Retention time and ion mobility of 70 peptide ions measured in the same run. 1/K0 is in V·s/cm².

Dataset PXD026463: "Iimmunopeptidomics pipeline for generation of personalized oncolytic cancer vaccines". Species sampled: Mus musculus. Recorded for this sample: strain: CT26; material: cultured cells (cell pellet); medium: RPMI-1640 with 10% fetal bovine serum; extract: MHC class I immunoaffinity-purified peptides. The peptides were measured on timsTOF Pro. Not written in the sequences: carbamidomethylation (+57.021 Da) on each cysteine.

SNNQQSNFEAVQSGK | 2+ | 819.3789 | 11.2 min | 1.078
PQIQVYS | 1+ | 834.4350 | 15.6 min | 0.994
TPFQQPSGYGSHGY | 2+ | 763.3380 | 15.4 min | 1.059
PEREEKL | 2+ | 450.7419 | 3.0 min | 0.815
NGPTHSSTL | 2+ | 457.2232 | 1.5 min | 0.812
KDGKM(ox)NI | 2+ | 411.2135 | 1.1 min | 0.772
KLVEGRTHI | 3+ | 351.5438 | 4.2 min | 0.746
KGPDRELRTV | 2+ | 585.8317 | 3.7 min | 0.923
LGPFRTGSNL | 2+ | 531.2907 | 17.8 min | 0.864
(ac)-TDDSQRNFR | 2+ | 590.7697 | 10.0 min | 0.930
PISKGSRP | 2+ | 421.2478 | 8.9 min | 0.825
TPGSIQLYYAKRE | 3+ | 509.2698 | 15.0 min | 0.830
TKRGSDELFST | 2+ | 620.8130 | 12.0 min | 0.956
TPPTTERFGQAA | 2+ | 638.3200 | 12.3 min | 0.952
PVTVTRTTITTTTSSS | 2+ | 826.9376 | 14.2 min | 1.095
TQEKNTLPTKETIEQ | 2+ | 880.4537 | 11.9 min | 1.137
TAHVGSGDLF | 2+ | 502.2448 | 17.1 min | 0.852
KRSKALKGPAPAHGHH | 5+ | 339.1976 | 3.6 min | 0.731
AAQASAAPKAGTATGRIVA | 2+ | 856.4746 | 11.4 min | 1.195
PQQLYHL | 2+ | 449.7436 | 17.1 min | 0.815
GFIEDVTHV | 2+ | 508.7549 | 22.1 min | 0.844
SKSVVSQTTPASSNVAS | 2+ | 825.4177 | 11.9 min | 1.087
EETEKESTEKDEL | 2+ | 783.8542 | 9.7 min | 1.048
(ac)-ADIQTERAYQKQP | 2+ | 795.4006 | 13.8 min | 1.094
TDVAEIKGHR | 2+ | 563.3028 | 3.3 min | 0.924
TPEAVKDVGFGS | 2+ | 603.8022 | 16.7 min | 0.945
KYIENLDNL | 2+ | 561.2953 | 19.7 min | 0.904
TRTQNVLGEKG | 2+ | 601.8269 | 3.7 min | 0.935
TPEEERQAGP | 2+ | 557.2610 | 8.8 min | 0.869
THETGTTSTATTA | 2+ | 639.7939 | 0.0 min | 0.940
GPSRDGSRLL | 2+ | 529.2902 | 10.2 min | 0.888
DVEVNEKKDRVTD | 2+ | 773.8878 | 9.4 min | 1.075
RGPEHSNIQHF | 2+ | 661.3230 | 3.7 min | 0.972
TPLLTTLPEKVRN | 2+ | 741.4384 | 17.5 min | 1.088
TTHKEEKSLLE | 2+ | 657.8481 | 3.2 min | 0.993
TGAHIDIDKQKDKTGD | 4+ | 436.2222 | 8.9 min | 0.776
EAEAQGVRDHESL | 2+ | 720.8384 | 10.1 min | 1.065
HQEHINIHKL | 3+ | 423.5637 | 9.1 min | 0.754
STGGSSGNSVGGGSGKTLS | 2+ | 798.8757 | 9.5 min | 1.060
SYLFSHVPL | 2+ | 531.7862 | 24.3 min | 0.906
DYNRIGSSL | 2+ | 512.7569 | 16.1 min | 0.865
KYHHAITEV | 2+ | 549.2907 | 3.2 min | 0.875
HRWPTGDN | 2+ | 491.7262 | 3.9 min | 0.827
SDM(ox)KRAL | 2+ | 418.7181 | 8.9 min | 0.802
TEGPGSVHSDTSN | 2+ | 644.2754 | 8.8 min | 0.956
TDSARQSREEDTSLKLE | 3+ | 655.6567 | 11.3 min | 0.891
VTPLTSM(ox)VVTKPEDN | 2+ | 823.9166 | 16.4 min | 1.102
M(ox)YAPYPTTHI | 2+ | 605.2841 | 16.6 min | 0.949
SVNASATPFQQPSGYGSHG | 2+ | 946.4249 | 16.0 min | 1.136
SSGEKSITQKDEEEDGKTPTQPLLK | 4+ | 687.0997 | 12.1 min | 0.968
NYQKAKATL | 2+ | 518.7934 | 3.4 min | 0.893
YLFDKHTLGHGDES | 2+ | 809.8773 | 13.8 min | 1.086
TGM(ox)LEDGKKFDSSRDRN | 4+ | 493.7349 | 9.0 min | 0.839
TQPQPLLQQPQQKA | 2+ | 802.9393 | 14.0 min | 1.069
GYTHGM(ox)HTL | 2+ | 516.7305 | 3.0 min | 0.876
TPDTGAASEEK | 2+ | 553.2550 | 3.5 min | 0.872
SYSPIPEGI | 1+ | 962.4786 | 23.3 min | 0.966
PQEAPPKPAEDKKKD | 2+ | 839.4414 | 9.2 min | 1.078
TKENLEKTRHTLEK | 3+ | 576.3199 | 1.9 min | 0.860
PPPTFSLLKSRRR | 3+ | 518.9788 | 13.3 min | 0.857
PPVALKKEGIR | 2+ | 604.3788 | 10.9 min | 0.994
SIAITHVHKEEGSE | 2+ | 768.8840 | 9.6 min | 1.096
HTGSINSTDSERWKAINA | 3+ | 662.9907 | 13.1 min | 0.932
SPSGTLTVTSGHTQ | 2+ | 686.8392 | 11.8 min | 1.002
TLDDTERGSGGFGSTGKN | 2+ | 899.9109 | 11.2 min | 1.144
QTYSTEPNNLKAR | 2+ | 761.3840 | 9.1 min | 1.059
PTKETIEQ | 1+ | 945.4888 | 13.0 min | 1.054
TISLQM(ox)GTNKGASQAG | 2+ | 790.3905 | 11.9 min | 1.058
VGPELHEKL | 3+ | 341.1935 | 12.9 min | 0.724
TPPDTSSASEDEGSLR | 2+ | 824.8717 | 12.3 min | 1.067